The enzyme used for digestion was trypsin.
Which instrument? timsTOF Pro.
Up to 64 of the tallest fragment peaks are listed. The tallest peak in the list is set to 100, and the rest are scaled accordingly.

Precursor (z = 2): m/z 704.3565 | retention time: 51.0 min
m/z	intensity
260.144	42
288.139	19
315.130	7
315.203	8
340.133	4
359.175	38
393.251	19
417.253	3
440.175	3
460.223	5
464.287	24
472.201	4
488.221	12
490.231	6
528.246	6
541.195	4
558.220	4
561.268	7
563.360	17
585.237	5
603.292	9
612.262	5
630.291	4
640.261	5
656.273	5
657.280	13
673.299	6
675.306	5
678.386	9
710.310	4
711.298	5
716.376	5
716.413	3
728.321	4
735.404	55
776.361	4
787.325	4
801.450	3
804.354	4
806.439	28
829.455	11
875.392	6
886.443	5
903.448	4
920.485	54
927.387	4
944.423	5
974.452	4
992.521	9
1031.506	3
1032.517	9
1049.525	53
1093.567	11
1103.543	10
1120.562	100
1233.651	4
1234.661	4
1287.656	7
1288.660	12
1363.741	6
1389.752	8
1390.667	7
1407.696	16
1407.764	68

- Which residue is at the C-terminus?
  Lysine, symbol K.

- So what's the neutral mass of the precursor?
  Neutral mass = 2 × (m/z − 1.00728) = 1406.698 Da.

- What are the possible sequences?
  1) C(pam)LAENAGDVAFVK (confident, 99%)

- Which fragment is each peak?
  [(260.144, "a2"), (288.139, "b2"), (315.130, "int AEN"), (359.175, "b3"), (393.251, "y3"), (417.253, "int VAFV"), (460.223, "a4"), (464.287, "y4"), (488.221, "b4"), (563.360, "y5"), (585.237, "b5-17"), (656.273, "b6-17"), (673.299, "b6"), (678.386, "y6"), (735.404, "y7"), (806.439, "y8"), (903.448, "y9-17"), (920.485, "y9"), (927.387, "b9-17"), (944.423, "b9"), (1031.506, "y10-18"), (1049.525, "y10"), (1103.543, "y11-17"), (1120.562, "y11"), (1233.651, "y12"), (1234.661, "y12 isotope"), (1407.696, "prec")]